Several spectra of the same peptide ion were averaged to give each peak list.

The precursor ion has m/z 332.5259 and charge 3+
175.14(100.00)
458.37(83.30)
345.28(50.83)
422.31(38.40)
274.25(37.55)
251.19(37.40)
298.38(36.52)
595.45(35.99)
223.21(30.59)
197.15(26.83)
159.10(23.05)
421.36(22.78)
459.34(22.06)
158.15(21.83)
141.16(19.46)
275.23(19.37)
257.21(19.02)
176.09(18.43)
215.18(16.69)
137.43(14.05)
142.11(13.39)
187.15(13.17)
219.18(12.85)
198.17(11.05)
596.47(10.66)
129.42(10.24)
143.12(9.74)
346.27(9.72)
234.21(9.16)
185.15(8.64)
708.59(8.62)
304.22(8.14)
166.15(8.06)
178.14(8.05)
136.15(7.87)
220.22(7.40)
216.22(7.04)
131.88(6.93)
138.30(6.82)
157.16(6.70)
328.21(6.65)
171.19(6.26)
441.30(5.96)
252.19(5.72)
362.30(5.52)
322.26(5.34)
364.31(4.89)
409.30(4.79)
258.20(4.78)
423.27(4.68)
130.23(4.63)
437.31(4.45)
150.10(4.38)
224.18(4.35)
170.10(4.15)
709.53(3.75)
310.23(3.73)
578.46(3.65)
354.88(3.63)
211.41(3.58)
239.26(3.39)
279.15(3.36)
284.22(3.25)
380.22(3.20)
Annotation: y1 +R at 175.14 | y2 +V at 274.25 | y3 +A at 345.28 | y4 +L at 458.37 | y5 +H at 595.45 | y5^2 at 298.38 | y6 +L at 708.59 | y6^2 at 354.88 | b2 +TG at 159.10 | y1-H2O at 157.16 | y1-NH3 at 158.15 | y2-NH3 at 257.21 | y3-NH3 at 328.21 | y4-NH3 at 441.30 | b2-H2O at 141.16 | y4 iso1 at 459.34 | y5 iso1 at 596.47 | y6 iso1 at 709.53
Likeliest peptide: TGELHLAVR
Conf.: 99%
Lower-ranked matches: n/a
Modifications: none
Elemental formula: C43H74N14O13
Calculated mass: 994.5560 Da
Bonds covered: 7 of 8
Stretches of unproven order: T1-G2

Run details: The sample was prepared from Zea mays. Fragmentation | HCD. MS2 resolution: low (0.5 m/z tolerance).